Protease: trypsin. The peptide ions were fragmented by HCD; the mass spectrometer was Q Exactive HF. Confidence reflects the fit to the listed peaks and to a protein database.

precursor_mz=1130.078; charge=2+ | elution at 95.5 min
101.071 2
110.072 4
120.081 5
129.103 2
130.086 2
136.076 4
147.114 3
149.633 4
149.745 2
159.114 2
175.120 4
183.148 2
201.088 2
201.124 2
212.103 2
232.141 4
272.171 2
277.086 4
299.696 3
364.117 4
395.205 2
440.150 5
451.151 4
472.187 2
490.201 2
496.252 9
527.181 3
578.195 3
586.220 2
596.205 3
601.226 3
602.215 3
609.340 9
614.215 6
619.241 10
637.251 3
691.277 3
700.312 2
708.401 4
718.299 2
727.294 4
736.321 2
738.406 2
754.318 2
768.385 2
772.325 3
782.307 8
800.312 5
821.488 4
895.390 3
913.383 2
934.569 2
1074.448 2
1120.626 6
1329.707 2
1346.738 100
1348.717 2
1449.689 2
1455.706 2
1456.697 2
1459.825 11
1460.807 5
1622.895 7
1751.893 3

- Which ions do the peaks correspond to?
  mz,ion
175.120,y1+ +R
232.141,y2+ +G
395.205,y3+ +Y
496.252,y4+ +T
609.340,y5+ +I
708.401,y6+ +V
821.488,y7+ +L
934.569,y8+ +I
1120.626,y10+ +GE
1346.738,y12+ +PE
1459.825,y13+ +I
1622.895,y14+ +Y
1751.893,y15+ +E
637.251,b6+
800.312,b7+ +Y
913.383,b8+ +I
1329.707,y12-NH3+
490.201,b5-H2O+
619.241,b6-H2O+
736.321,b7-CH4SO+
782.307,b7-H2O+
895.390,b8-H2O+
159.114,a2+
772.325,a7+
277.086,int(M[+15.9949]E)
364.117,int(SM[+15.9949]E)
440.150,int(M[+15.9949]EY)
451.151,int(SSM[+15.9949]E)
527.181,int(SM[+15.9949]EY)
136.076,Imm-Y

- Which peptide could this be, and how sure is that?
    SVSSM[+15.9949]EYIPEGEILVITYGR (prob. 0.99)